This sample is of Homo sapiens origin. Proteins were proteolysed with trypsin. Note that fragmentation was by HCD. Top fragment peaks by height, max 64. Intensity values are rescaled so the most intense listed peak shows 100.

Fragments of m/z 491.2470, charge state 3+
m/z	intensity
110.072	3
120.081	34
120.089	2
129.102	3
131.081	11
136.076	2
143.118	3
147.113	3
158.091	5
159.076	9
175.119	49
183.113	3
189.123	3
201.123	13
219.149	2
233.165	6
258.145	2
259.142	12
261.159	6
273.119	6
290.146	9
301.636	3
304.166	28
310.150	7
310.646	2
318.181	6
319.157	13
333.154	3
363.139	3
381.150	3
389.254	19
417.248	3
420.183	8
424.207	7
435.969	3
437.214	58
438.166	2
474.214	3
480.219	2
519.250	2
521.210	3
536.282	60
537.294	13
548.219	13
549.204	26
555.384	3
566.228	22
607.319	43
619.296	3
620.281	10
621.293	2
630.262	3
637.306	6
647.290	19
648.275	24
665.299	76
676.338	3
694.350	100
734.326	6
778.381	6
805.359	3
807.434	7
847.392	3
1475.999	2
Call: QGHGGEVISAVFDR [high]
Calculated mass: 1470.7215 Da; Precursor error: -1.6 ppm; Cleavages seen: 8 of 13; Protein: Polycomb protein SCMH1 (SCMH1, Q96GD3); Residues: 417-430; Neutral mass: 1470.719 Da
Annotation: 694.350 = y6, 665.299 = b7, 536.282 = y4, 437.214 = y3, 175.119 = y1, 607.319 = y5, 120.081 = Imm-F, 304.166 = y5^2+, 549.204 = b6-NH3, 648.275 = b7-NH3, 566.228 = b6, 647.290 = b7-H2O, 201.123 = int. IS, 548.219 = b6-H2O, 131.081 = int. SA-CO, 290.146 = y2, 159.076 = int. SA, 420.183 = y3-NH3, 807.434 = y7, 424.207 = b9-H2O^2+, 637.306 = a7, 273.119 = y2-NH3, 778.381 = b8, 318.181 = int. AVF, 158.091 = a2, 676.338 = y6-H2O, 183.113 = int. IS-H2O, 333.154 = b7^2+, 381.150 = int. HGGE, 110.072 = Imm-H, 363.139 = b4-NH3, 258.145 = int. SAV, 519.250 = y4-NH3